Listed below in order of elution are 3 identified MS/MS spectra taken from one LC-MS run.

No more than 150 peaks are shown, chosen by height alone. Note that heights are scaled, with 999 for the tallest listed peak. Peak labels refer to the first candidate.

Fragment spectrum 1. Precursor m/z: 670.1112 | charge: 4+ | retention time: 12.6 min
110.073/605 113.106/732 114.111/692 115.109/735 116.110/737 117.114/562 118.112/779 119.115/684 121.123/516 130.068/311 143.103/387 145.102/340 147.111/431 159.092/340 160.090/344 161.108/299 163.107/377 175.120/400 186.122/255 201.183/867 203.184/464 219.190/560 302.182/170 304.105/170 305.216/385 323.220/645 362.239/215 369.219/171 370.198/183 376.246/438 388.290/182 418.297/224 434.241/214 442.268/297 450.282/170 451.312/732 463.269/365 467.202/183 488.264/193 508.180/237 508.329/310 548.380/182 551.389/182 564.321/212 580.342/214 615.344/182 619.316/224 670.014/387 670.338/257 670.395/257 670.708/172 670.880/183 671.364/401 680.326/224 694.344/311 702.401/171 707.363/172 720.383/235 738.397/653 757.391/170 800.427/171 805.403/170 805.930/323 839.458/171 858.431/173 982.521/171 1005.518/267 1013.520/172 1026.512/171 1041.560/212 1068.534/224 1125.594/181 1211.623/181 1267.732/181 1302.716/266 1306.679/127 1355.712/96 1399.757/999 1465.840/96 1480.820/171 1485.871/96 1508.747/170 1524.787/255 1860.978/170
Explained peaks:
451.312	y1 +K(+304.21)
548.380	y2 +P
323.220	y3++ +P
1302.716	y8
1399.757	y9 +P
757.391	y10++ +N
805.930	y11++ +P
376.246	b1 +(+304.21)-A
463.269	b2 +S
564.321	b3 +T
738.397	b5 +SS
1005.518	y15-NH3++
720.383	b5-H2O
159.092	W immonium
113.106	reporter ion
114.111	reporter ion
115.109	reporter ion
116.110	reporter ion
117.114	reporter ion
118.112	reporter ion
119.115	reporter ion
Sequence: (+304.21)-ASTSSLTDPNPNWSNRPPK(+304.21)
Estimated probability: 99%
Chemical formula: C102[13C]14H185N33[15N]2O37
Precursor error: +2.8 ppm
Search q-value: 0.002
Protein match: MORF/ORRM1/DAG-like MORF domain-containing protein (Ahy_B04g069117, A0A444ZBR6)
Species: Arachis hypogaea

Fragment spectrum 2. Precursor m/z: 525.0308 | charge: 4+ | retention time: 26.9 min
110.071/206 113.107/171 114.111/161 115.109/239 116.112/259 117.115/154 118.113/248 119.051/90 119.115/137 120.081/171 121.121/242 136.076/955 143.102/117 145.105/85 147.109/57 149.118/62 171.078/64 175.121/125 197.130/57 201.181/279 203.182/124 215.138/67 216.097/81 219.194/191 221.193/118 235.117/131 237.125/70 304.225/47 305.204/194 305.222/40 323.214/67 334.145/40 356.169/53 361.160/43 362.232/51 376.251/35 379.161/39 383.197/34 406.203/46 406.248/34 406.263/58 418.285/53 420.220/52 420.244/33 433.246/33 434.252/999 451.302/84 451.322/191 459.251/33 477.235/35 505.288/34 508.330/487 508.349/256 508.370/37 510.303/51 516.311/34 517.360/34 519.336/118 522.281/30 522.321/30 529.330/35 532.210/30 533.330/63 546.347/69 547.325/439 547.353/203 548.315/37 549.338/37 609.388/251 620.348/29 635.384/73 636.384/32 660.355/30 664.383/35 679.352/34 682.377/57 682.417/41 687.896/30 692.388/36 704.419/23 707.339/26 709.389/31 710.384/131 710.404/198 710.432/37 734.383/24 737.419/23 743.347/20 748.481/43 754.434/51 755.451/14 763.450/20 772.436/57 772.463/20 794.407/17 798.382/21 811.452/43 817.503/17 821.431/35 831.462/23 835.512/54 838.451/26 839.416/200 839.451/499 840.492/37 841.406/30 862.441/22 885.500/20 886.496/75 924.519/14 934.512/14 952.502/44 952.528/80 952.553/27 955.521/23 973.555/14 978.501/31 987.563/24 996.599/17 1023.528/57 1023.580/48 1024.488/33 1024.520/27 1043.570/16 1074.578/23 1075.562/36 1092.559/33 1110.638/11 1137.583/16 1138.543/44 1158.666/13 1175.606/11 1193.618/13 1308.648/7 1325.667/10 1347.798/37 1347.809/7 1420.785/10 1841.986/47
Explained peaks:
451.322	y1 +K(+304.21)
508.349	y2 +G
609.388	y3 +T
772.436	y4 +Y
886.496	y5 +N
987.563	y6 +T
1074.578	y7 +S
434.252	b1 +(+304.21)-E
710.404	b3 +LY
839.451	b4 +E
952.528	b5 +I
1023.580	b6 +A
1325.667	b9 +STN
754.434	y4-H2O
529.330	b2-H2O
692.388	b3-H2O
821.431	b4-H2O
934.512	b5-H2O
1193.618	b8-H2O
1308.648	b9-NH3
406.263	a1
519.336	a2
682.417	a3
811.452	a4
216.097	internal TN
379.161	internal TNY
477.235	internal YEIA
136.076	Y immonium
113.107	reporter ion
114.111	reporter ion
115.109	reporter ion
116.112	reporter ion
117.115	reporter ion
118.113	reporter ion
119.115	reporter ion
121.121	reporter ion
Sequence: (+304.21)-ELYEIASTNYTGK(+304.21)
Estimated probability: 99%
Chemical formula: C80[13C]14H149N21[15N]2O30
Precursor error: -14.8 ppm
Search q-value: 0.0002
Protein match: GST C-terminal domain-containing protein (Ahy_B04g070758, A0A444ZJ26)
Species: Arachis hypogaea

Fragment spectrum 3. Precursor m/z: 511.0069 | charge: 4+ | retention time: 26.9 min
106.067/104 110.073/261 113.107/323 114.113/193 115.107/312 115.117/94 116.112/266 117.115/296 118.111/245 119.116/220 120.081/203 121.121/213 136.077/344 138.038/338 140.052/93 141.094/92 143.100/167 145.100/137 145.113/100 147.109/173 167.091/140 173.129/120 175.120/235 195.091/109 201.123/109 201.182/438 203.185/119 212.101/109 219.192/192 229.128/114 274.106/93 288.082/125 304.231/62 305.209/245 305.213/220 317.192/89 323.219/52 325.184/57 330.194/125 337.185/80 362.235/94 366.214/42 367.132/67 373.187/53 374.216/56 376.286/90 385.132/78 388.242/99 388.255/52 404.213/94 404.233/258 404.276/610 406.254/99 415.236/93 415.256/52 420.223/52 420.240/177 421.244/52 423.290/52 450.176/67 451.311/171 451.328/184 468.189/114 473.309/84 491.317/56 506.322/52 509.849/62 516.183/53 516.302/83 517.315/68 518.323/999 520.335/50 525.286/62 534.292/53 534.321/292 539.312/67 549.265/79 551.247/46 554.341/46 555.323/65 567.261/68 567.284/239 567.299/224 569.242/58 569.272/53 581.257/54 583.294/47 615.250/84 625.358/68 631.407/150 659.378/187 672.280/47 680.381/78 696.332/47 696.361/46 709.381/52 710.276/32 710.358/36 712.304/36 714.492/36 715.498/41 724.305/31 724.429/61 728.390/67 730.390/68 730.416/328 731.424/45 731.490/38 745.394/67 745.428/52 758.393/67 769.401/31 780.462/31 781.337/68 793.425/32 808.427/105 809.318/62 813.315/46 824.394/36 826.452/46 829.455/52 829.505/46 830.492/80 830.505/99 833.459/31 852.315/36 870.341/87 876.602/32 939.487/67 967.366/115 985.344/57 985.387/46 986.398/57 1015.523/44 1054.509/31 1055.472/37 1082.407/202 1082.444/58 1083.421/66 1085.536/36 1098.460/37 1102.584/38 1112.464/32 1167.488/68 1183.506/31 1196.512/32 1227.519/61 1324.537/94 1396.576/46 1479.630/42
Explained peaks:
175.120	y1 +R
317.192	y3 +AA
404.233	y4 +S
567.284	y5 +Y
680.381	y6 +L
808.427	y8 +GA
939.487	y9 +M
1054.509	y10 +D
406.254	b1 +(+304.21)-T
534.321	b2 +Q
745.428	b4 +PN
1102.584	b7 +IED
229.128	y2-NH3
516.302	b2-H2O
728.390	b4-NH3
1085.536	b7-NH3
506.322	a2
136.077	Y immonium
305.213	whole tag
113.107	reporter ion
114.113	reporter ion
115.107	reporter ion
115.117	reporter ion
116.112	reporter ion
117.115	reporter ion
118.111	reporter ion
119.116	reporter ion
121.121	reporter ion
Sequence: (+304.21)-TQPNIEDMGALYSAAR
Estimated probability: 99%
Chemical formula: C80[13C]7H141N24[15N]O29S
Precursor error: -13.1 ppm
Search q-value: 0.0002

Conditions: The sample originates from Arachis hypogaea. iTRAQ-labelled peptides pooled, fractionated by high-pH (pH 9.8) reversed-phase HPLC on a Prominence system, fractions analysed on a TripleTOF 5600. Experimental condition: run type: fraction series; material: shell; extract: high-pH reversed-phase peptide fraction; itraq channels: mixed treatment conditions. Cleavage enzyme: trypsin. Which instrument? TripleTOF 5600.